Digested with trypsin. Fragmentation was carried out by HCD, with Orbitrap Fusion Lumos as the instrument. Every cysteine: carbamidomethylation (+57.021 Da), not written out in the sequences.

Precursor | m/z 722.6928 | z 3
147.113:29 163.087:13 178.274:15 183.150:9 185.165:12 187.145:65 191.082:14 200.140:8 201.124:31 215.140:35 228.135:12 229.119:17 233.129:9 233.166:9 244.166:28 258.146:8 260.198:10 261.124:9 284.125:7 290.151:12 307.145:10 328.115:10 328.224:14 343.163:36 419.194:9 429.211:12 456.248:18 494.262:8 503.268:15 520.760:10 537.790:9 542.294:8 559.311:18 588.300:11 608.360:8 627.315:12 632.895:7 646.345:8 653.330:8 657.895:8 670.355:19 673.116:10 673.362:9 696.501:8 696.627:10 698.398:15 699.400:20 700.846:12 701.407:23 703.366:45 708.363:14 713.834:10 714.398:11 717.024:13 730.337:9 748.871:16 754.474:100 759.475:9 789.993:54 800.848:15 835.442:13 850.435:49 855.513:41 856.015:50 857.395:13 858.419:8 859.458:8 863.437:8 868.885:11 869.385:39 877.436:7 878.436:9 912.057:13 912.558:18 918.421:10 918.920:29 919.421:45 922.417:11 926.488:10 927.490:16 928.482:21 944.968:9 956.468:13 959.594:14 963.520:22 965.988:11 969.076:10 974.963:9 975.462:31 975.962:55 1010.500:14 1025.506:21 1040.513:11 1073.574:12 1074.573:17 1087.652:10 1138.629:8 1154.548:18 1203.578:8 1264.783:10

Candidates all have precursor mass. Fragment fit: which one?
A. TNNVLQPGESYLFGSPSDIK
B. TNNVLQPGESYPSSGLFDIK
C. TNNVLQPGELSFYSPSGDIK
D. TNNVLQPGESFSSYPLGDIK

A, sequence TNNVLQPGESYLFGSPSDIK.

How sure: 99%
Assigned peaks: 147.113 [y1] | 260.198 [y2] | 429.211 [b4] | 542.294 [b5] | 559.311 [y5] | 646.345 [y6] | 653.330 [b6-NH3] | 670.355 [b6] | 703.366 [y7] | 717.024 [precursor-NH3^3] | 748.871 [y14^2] | 850.435 [y8] | 963.520 [y9] | 1040.513 [b10] | 1203.578 [b11]